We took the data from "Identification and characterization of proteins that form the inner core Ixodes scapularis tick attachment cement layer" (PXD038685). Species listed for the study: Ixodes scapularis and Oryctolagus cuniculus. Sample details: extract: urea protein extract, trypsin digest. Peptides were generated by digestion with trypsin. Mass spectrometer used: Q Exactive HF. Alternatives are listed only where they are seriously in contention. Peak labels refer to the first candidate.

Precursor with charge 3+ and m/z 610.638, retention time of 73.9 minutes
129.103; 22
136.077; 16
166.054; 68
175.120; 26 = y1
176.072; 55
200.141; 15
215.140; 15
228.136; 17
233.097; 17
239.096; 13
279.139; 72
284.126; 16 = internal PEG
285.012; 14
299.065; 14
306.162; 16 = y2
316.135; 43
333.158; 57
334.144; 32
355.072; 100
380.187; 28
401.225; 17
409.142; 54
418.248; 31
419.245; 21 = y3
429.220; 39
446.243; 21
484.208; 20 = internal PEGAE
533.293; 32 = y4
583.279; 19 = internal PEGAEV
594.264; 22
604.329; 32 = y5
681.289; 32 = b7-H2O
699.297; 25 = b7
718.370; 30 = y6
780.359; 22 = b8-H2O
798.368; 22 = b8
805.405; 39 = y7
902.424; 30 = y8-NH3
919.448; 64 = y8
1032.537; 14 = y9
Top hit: QSPEGAEVLNSNANLMR (confidence 99%)
Modifications: none
Calculated monoisotopic mass: 1828.8738 Da
Intensity explained: 37%
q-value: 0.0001
Precursor neutral mass: 1828.892 Da
Residues whose order the peaks leave open: Q1-E7